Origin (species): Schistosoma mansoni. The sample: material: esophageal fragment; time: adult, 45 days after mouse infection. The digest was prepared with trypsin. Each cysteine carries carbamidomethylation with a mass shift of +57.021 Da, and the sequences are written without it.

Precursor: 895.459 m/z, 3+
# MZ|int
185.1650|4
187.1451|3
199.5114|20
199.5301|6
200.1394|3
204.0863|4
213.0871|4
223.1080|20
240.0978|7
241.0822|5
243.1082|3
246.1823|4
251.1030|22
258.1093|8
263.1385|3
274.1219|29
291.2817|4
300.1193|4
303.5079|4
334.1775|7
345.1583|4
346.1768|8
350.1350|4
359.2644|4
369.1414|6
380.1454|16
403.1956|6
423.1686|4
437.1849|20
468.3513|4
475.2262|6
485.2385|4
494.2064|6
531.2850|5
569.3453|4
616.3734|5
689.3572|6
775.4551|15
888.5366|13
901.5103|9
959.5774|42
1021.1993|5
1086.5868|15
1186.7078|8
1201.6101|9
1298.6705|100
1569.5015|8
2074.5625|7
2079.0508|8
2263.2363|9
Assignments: 246.18: y2 | 274.12: b2 | 334.18: int(YVA) | 350.14: int(AYD) | 359.26: y3 | 423.17: int(CYV) | 437.18: b3 | 485.24: int(EQNL) | 494.21: int(CYVA) | 775.46: y7 | 888.54: y8 | 959.58: y9 | 1186.71: y11
What it could be:
1) LCYVAYDVEQEQNLALDTTVLVK (90%)
Modified residues: only the fixed ones | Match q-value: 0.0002